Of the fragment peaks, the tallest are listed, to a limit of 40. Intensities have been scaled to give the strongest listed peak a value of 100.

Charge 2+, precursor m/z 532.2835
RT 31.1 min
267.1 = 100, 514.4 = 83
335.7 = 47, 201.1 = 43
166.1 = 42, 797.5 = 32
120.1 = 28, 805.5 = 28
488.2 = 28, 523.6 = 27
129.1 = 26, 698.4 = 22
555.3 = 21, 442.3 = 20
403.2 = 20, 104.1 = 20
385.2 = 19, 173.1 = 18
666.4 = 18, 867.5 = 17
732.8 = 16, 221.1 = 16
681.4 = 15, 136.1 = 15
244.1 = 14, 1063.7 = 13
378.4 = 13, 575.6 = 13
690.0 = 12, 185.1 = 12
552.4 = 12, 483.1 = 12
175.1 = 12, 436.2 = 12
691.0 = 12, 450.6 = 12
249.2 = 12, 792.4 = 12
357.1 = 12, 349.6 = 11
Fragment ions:
- y2, 267.1
- y1, 166.1
- b7, 797.5
- imm F, 120.1
- b4, 488.2
- b6, 698.4
- b6-NH3, 681.4
- y2-H2O, 249.2
- b3-NH3, 357.1
Sequence: MNKNPIVTF
Probability: 99%
Modified residues: none
Molecular formula: C48H78N12O13S
Precursor mass error: -0.7 ppm
Matched intensity: 32%
Backbone bonds with an ion: 4 of 8
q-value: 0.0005
Precursor neutral mass: 1062.552 Da
Peptide ends: one end was not made by the enzyme

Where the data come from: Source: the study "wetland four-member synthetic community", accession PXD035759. Sample conditions: organism: Ruminiclostridium cellulolyticum + Desulfovibrio vulgaris + Methanospirillum hungatei + Methanosaeta concilii; strain: H10 + Hildenborough + JF-1 + GP6; material: cells (quad-culture cell pellet); medium: modified VM medium with 10 g/L cellulose. The protease here was trypsin. Instrument: LTQ Orbitrap Elite (fragmentation by HCD). The fragment scans are low resolution (about ±0.5 m/z).